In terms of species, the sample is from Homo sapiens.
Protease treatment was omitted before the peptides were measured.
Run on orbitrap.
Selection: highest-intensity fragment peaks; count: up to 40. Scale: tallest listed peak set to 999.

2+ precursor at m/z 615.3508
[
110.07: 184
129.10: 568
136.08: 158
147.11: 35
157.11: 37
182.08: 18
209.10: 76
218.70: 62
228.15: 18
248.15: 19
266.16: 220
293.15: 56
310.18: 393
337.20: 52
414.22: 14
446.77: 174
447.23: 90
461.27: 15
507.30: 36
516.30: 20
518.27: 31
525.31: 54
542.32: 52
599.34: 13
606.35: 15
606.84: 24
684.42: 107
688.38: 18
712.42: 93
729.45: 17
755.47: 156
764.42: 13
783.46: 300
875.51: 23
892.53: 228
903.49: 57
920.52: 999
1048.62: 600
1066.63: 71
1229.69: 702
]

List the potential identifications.
RAWKGIAHKY
ID confidence: 99%

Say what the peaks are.
y1+ (182.08), y2+ (310.18), y4+ (518.27), y6+ (688.38), b2+ (228.15), b3+ (414.22), b4+ (542.32), b5+ (599.34), b6+ (712.42), b7+ (783.46), b8+ (920.52), b9+ (1048.62), y2-NH3+ (293.15), b8-NH3+ (903.49), b9-NH3++ (516.30), a7+ (755.47), a8+ (892.53), parent-H2O++ (606.35), parent-NH3++ (606.84), parent+ (1229.69), internal-AH (209.10), internal-HK (266.16), internal-AHK (337.20), imm. H (110.07), imm. Y (136.08)

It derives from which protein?
Inositol 1,4,5-trisphosphate receptor-interacting protein (ITPRIP, Q8IWB1), residues 310 to 319.

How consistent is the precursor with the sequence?
The deviation from the calculated m/z of 615.3487 is +3.4 ppm.